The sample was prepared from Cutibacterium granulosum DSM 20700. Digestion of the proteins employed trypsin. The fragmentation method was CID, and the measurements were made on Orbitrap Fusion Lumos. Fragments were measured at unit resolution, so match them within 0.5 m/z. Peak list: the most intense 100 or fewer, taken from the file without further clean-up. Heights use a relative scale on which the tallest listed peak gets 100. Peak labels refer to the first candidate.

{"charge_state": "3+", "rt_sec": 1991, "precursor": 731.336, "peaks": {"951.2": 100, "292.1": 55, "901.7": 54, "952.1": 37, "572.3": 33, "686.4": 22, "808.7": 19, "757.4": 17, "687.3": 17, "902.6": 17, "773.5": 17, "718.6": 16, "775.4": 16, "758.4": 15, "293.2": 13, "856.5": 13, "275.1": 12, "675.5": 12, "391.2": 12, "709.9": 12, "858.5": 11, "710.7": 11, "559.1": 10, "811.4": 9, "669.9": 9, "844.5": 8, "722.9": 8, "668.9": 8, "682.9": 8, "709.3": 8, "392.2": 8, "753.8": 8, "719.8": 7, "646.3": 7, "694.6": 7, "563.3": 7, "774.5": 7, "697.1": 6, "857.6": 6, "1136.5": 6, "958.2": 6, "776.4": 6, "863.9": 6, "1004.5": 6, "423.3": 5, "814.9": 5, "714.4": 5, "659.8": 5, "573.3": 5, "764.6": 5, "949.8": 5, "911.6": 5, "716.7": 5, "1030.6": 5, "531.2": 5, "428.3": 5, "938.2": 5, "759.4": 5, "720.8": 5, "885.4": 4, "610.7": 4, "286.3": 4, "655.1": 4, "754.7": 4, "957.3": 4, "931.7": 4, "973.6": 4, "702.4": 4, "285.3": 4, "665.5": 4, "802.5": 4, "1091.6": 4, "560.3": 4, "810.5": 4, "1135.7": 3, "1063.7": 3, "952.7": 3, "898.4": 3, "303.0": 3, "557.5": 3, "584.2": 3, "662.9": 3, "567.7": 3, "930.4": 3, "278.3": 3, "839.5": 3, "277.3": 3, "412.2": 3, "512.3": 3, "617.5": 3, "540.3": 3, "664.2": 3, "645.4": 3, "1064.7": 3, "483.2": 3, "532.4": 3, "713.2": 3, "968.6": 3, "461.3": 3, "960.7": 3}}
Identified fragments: 275.1 b2-NH3 | 292.1 b2 | 391.2 b3 | 531.2 y5 | 572.3 y16³⁺ | 645.4 y6 | 702.4 y7 | 808.7 y15²⁺ | 839.5 y8 | 901.7 y17²⁺ | 951.2 y18²⁺
Suggested sequence: YQVSVTC(+57.02)SAIDEHGNPTGEK
Confidence: high
Not ruled out: none in contention
PTMs: carbamidomethylation on C7
Chemical formula: C91H142N26O35S
Theoretical neutral mass: 2190.9852 Da
Intensity explained: 33%
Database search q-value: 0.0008
Residues the ladder does not order: Y1-Q2, T6-E12, P16-K20